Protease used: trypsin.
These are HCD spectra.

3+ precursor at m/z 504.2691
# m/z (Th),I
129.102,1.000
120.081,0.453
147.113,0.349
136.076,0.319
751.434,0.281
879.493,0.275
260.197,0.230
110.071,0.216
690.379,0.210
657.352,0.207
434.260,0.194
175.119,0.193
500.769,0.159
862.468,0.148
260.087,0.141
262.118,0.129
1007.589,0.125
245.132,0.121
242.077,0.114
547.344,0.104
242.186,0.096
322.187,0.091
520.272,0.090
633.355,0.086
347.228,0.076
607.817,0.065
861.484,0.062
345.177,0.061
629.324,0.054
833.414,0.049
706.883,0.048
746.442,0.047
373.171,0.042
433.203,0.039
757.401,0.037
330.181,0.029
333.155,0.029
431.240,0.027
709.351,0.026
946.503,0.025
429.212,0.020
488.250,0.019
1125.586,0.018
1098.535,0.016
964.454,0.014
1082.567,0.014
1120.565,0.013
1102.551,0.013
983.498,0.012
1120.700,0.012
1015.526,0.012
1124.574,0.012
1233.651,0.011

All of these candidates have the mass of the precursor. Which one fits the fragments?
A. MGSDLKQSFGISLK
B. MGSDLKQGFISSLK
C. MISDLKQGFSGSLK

It is B, MGSDLKQGFISSLK. b and y ions matched in the spectrum: 7 for A, 10 for B and 5 for C.

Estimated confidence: 0.99
Fragment ions:
* 120.081 = Imm-F
* 129.102 = y1-H2O
* 147.113 = y1
* 242.077 = int GSD-H2O
* 242.186 = y2-H2O
* 260.087 = int GSD
* 260.197 = y2
* 333.155 = int QGF
* 347.228 = y3
* 373.171 = int GSDL
* 431.240 = y8-H2O(2+)
* 434.260 = y4
* 547.344 = y5
* 690.379 = y13(2+)
* 751.434 = y7
* 861.484 = y8-H2O
* 862.468 = y8-NH3
* 879.493 = y8
* 964.454 = b9
* 1007.589 = y9